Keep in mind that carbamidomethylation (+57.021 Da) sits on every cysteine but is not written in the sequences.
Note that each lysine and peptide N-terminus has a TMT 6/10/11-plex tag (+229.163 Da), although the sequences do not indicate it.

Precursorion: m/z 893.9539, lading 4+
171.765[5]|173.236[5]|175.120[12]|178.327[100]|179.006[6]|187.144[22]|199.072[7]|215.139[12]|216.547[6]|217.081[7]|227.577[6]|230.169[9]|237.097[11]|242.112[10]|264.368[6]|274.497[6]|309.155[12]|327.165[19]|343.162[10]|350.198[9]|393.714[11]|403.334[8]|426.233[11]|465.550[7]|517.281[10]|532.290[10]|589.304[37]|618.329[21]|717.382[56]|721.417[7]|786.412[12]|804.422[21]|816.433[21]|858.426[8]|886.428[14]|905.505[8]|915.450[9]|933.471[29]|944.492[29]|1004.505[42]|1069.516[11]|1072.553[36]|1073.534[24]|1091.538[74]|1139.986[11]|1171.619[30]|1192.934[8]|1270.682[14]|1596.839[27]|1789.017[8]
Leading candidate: ASETVSEASPGSTASQTGVPTQVVQQVQGTQQR (prob. 0.90)
Calculated mass: 3571.7917 Da
Mass error: -1.5 ppm
Explained intensity: 61%
Bond coverage: 15 of 32
Taxon: Homo sapiens
Measured neutral mass: 3571.786 Da
Order not shown by the fragments: A1-E3, V5-S6, P10-V19, P20-Q22, V27-Q28, T30-Q32
Peak labels: b9 at 1091.538 | b8 at 1004.505 | y5 at 589.304 | y9 at 1072.553 | y10 at 1171.619 | y8 at 944.492 | b7 at 933.471 | y14 at 1596.839 | b9-H2O at 1073.534 | b4 at 618.329 | y7 at 816.433 | b6 at 804.422 | int. PTQ at 327.165 | y11 at 1270.682 | b6-H2O at 786.412 | int. PTQ-H2O at 309.155 | y1 at 175.120 | int. VPTQ at 426.233 | b3 at 517.281 | int. PGST at 343.162 | y4 at 532.290 | int. SPG at 242.112 | b7-H2O at 915.450 | whole tag at 230.169 | int. SE at 217.081 | int. SE-H2O at 199.072

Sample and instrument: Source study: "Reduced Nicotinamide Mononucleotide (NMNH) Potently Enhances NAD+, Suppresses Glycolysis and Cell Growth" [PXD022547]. The specimen is from Homo sapiens. Recorded for this sample: material: cultured cells. Cleaved with trypsin. Run on Orbitrap Fusion Lumos, fragmented with HCD.